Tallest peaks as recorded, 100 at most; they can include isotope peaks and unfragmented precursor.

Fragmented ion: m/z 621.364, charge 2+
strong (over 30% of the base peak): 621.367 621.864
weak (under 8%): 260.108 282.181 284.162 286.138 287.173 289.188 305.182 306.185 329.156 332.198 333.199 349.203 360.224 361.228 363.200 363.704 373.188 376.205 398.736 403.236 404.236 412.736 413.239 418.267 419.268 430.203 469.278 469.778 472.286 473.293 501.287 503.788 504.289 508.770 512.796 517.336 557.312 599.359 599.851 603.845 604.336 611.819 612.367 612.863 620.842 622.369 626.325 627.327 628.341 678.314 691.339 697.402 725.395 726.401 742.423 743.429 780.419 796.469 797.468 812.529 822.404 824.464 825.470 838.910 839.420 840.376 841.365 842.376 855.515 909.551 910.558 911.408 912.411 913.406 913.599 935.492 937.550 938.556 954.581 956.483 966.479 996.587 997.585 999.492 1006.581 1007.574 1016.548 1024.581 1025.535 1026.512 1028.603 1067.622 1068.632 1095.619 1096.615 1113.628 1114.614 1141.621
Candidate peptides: {"GRDTPVVVLSAK": 0.99}
Modified residues: none
Backbone bonds with an ion: 9 of 11
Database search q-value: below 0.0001
Stretches of unproven order: G1-R2, P5-V6
Matched peaks: 287.173 (y3-H2O); 305.182 (y3); 306.185 (y3 isotope); 329.156 (b3); 363.200 (b7 2+); 363.704 (b7 2+ isotope); 412.736 (b8 2+); 413.239 (b8 2+ isotope); 418.267 (y4); 419.268 (y4 isotope); 430.203 (b4); 469.278 (b9 2+); 469.778 (b9 2+ isotope); 503.788 (b10-H2O 2+); 504.289 (b10-H2O 2+ isotope); 512.796 (b10 2+); 517.336 (y5); 612.367 (p-H2O 2+); 612.863 (p-H2O 2+ isotope); 621.367 (p 2+); 621.864 (p 2+ isotope); 622.369 (p 2+ 2nd isotope); 626.325 (b6); 627.327 (b6 isotope); 697.402 (a7); 725.395 (b7); 726.401 (b7 isotope); 796.469 (a8); 797.468 (a8 isotope); 812.529 (y8); 824.464 (b8); 825.470 (b8 isotope); 909.551 (a9); 910.558 (a9 isotope); 937.550 (b9); 938.556 (b9 isotope); 996.587 (a10); 997.585 (a10 isotope); 1006.581 (b10-H2O); 1024.581 (b10); 1028.603 (y10); 1067.622 (a11); 1068.632 (a11 isotope); 1095.619 (b11); 1096.615 (b11 isotope)

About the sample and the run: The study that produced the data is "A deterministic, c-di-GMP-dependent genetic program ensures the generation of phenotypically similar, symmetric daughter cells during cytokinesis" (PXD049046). Sample: Myxococcus xanthus. Digestion protease: trypsin. Setup: Orbitrap Exploris 480, HCD.